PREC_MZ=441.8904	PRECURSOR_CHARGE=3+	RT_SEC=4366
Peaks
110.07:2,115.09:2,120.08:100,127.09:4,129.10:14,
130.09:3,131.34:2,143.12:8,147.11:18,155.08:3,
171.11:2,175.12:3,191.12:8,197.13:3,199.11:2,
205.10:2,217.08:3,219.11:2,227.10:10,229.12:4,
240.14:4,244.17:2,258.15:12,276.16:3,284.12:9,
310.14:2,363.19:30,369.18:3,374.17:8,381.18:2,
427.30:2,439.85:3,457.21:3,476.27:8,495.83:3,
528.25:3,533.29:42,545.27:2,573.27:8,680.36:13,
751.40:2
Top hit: GPEFAAAFGISEK
Confidence: 99%
Calculated monoisotopic mass: 1322.6507 Da
Precursor error: -1.0 ppm
Backbone bonds with an ion: 9 of 12
Observed mass: 1322.649 Da
Residues whose order the peaks leave open: G1-P2, F4-A6
Peak labels: 120.08 immonium F | 127.09 a2 | 129.10 y1-H2O | 130.09 y1-NH3 | 143.12 int GI-CO | 147.11 y1 | 155.08 b2 | 171.11 int GI | 191.12 int FA-CO | 199.11 int PE-CO | 205.10 int FG | 217.08 int SE | 219.11 int FA | 227.10 int PE | 258.15 y2-H2O | 276.16 y2 | 284.12 b3 | 363.19 y3 | 374.17 int PEF | 476.27 y4 | 533.29 y5 | 545.27 a6 | 573.27 b6 | 680.36 y6 | 751.40 y7

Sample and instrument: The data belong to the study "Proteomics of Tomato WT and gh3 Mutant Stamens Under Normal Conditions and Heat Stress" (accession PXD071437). The sample was prepared from Solanum lycopersicum. Sample details: strain: Micro-Tom; material: stamens from 10 mm floral buds. Proteolysis was carried out with trypsin. Instrument for these spectra: Q Exactive.